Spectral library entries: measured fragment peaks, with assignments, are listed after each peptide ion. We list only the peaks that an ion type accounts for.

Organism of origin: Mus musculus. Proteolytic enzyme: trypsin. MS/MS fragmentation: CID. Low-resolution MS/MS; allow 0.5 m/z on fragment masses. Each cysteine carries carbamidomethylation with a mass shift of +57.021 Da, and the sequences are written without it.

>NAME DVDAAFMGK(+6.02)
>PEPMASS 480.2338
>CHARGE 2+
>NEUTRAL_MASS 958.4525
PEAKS
187.1=38 "a2"
215.1=30 "b2"
330.2=11 "b3"
401.2=7 "b4"
488.2=11 "y4"
630.3=19 "y6"
631.2=8 "y6 13C"
745.4=100 "y7"
746.3=36 "y7 13C"
Confidence in the match: secure

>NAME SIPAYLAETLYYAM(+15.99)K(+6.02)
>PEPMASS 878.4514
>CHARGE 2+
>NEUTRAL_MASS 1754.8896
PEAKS
371.2=14 "y3"
534.2=68 "y4"
535.2=12 "y4 13C"
627.1=7 "b6-H2O"
697.3=73 "y5"
698.2=33 "y5 13C"
778.6=100 "y13^2"
810.3=21 "y6"
811.4=8 "y6 13C"
817.5=10 "a8"
845.4=12 "b8"
869.7=9 "prec-H2O^2"
911.4=12 "y7"
928.4=23 "b9-H2O"
929.4=7 "b9-H2O 13C"
1040.7=28 "y8"
1059.4=7 "b10"
1111.5=28 "y9"
1112.5=14 "y9 13C"
1204.5=44 "b11-H2O"
1205.6=17 "b11-H2O 13C"
1222.7=11 "b11"
1224.6=15 "y10"
1367.7=13 "b12-H2O"
1603.8=7 "b14"
1604.6=7 "b14 13C"
Confidence in the match: secure

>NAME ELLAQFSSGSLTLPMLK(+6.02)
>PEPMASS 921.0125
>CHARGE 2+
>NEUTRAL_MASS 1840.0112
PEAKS
476.3=7 "y4-H2O"
494.3=100 "y4"
495.2=5 "y4 13C"
555.4=8 "b5"
589.2=8 "y5-H2O"
607.3=23 "y5"
708.5=12 "y6"
821.6=14 "y7"
876.5=4 "b8"
908.7=10 "y8"
965.6=9 "y9"
1002.5=5 "b10-H2O"
1133.4=5 "b11"
1139.7=10 "y11"
1234.7=31 "b12"
1268.7=5 "y12-H2O"
1286.8=26 "y12"
1287.8=5 "y12 13C"
1329.6=29 "b13-H2O"
1347.7=17 "b13"
1348.6=8 "b13 13C"
1414.7=9 "y13"
1670.9=5 "b16-H2O"
1688.8=8 "b16"
Confidence in the match: secure

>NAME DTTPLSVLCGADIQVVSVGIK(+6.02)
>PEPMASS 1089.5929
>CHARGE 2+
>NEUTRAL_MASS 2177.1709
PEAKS
509.4=60 "y5"
608.5=50 "y6"
707.3=51 "y7"
714.4=14 "b7"
835.5=32 "y8"
931.4=100 "y18^2"
948.8=15 "y9"
981.5=18 "y19^2"
987.5=38 "b9"
988.5=18 "b9 13C"
1063.6=93 "y10"
1097.4=18 "b11-H2O"
1117.6=17 "y11-NH3"
1134.8=41 "y11"
1135.8=16 "y11 13C"
1191.7=98 "y12"
1192.8=71 "y12 13C"
1230.5=13 "b12"
1343.6=38 "b13"
1344.6=20 "b13 13C"
1351.8=90 "y13"
1352.6=57 "y13 13C"
1464.8=71 "y14"
1570.8=14 "b15"
1650.9=49 "y16"
1651.9=34 "y16 13C"
1669.8=39 "b16"
1838.0=17 "b18-H2O"
1838.9=26 "b18-NH3"
1855.9=18 "b18"
Confidence in the match: secure

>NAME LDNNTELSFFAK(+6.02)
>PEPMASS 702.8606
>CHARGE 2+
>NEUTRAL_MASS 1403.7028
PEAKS
518.2=52 "y4"
605.4=100 "y5"
606.5=40 "y5 13C"
669.3=40 "b6-H2O"
687.3=70 "b6"
694.0=83 "prec-H2O^2"
718.5=72 "y6"
830.5=30 "y7-NH3"
847.6=61 "y7"
948.6=82 "y8"
1062.7=49 "y9"
Confidence in the match: secure